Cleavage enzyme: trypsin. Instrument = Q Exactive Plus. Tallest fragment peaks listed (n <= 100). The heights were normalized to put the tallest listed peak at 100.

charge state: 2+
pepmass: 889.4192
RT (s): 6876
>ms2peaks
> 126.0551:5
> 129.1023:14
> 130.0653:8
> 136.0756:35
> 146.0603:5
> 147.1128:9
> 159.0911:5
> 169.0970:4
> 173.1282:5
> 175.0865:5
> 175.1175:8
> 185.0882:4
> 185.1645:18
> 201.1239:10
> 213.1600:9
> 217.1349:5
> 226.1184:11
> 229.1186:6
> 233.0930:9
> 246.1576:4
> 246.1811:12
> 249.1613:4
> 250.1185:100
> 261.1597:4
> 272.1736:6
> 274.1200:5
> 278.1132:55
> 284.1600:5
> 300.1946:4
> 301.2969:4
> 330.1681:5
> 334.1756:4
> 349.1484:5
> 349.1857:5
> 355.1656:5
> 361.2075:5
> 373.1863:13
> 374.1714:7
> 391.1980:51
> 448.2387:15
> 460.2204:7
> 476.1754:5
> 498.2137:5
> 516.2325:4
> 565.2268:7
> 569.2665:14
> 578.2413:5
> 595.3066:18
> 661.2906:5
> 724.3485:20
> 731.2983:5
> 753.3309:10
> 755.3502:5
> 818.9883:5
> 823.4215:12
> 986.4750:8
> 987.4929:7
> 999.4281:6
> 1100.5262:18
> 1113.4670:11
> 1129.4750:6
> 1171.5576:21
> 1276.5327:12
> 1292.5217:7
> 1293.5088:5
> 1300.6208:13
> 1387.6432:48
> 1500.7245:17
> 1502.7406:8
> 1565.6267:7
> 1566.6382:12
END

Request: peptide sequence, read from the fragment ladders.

For precursor m/z 889.4192 and charge 2+: neutral mass 1776.824 Da.

y fragments, read from the C-terminus, starting with one water and one proton (19.018):
y1 147.1128: +128.0950 = K
y2 246.1811: +99.0683 = V
y3 361.2075: +115.0264 = D
y4 448.2387: +87.0312 = S
y5 595.3066: +147.0679 = F
y6 724.3485: +129.0419 = E
y7 823.4215: +99.0730 = V
y8 986.4750: +163.0535 = Y
y9 1100.5262: +114.0512 = N
y10 1171.5576: +71.0314 = A
y12 1387.6432: +216.0856 = possibly C + L/I, or D + T, or E + S
y13 1500.7245: +113.0813 = L/I
Going from the last y ion to the whole peptide (MH+): 277.11 = possibly N + Y

b series read N-terminus first; origin at a proton (1.007):
b2 278.1132: +277.1059 = possibly N + Y
b3 391.1980: +113.0848 = L/I

That gives [277.1059]L[216.0856]ANYVEFSDVK; these steps do not settle the rest. Any L could be I.

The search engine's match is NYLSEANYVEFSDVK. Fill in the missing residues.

NY weighs 277.106, for the gap of 277.1059.
SE weighs 216.075, for the gap of 216.0856.
Peptide mass: 1776.821 Da (calculated).

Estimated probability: 0.99
Interpreted peaks:
| m/z | ion |
|---|---|
| 147.1128 | y1 |
| 246.1811 | y2 |
| 361.2075 | y3 |
| 448.2387 | y4 |
| 595.3066 | y5 |
| 724.3485 | y6 |
| 823.4215 | y7 |
| 986.4750 | y8 |
| 1100.5262 | y9 |
| 1171.5576 | y10 |
| 1300.6208 | y11 |
| 1387.6432 | y12 |
| 1500.7245 | y13 |
| 278.1132 | b2 |
| 391.1980 | b3 |
| 129.1023 | y1-18 |
| 373.1863 | b3-18 |
| 374.1714 | b3-17 |
| 460.2204 | b4-18 |
| 661.2906 | b6-17 |
| 250.1185 | a2 |
| 173.1282 | int. LS-28 |
| 201.1239 | int. LS |
| 229.1186 | int. VE |
| 330.1681 | int. LSE |
| 349.1484 | int. ANY |
| 136.0756 | immonium Y |